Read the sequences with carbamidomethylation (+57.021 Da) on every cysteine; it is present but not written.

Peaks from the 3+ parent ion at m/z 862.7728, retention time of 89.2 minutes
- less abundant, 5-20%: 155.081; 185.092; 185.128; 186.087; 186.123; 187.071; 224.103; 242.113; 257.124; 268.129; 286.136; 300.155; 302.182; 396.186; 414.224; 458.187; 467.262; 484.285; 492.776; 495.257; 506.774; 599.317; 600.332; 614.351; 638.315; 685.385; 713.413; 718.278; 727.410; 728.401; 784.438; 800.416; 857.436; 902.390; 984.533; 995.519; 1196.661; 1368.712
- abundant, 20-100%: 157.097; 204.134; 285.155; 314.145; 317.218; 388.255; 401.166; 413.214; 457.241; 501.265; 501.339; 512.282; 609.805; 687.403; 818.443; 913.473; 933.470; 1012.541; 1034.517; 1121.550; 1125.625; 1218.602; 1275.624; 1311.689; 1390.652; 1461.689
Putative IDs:
- VGQQVSKGEVIADGPSTDMGELALGK - 99%
Calculated monoisotopic mass: 2585.3007 Da
Error: -1.6 ppm
Bonds covered: 22 of 25
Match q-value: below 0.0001
Protein match: DNA-directed RNA polymerase subunit beta (rpoB, Q5LMQ5)
Protein positions: 792-817
Ions assigned:
155.081,int. GP
157.097,b2+
185.092,int. PS
185.128,int. IA
186.087,int. GQ
186.123,y2-H2O+
187.071,int. GE
204.134,y2+
224.103,int. GPS-H2O
242.113,int. GPS
257.124,int. QQ
268.129,b3-NH3+
285.155,b3+
300.155,int. IAD
314.145,int. GQQ
317.218,y3+
388.255,y4+
396.186,b4-NH3+
401.166,int. PSTD
413.214,b4+
457.241,b9++
484.285,a5+
495.257,b5-NH3+
501.339,y5+
506.774,b10++
512.282,b5+
599.317,b6+
609.805,y12++
638.315,y13++
687.403,y7+
727.410,b7+
784.438,b8+
818.443,y8+
913.473,b9+
933.470,y9+
995.519,b10-NH3+
1012.541,b10+
1034.517,y10+
1121.550,y11+
1125.625,b11+
1196.661,b12+
1218.602,y12+
1275.624,y13+
1311.689,b13+
1368.712,b14+
1390.652,y14+
1461.689,y15+

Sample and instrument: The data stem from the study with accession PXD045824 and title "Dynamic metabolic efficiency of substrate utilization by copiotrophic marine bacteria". The study's record names Alteromonas macleodii and Ruegeria pomeroyi DSS-3. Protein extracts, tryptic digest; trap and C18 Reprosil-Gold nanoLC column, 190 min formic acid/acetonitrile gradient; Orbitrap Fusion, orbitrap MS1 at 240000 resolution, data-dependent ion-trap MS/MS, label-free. Sample conditions: strain: DSS-3; material: cells; medium: acetate. Enzyme: trypsin. Which instrument? Orbitrap Fusion.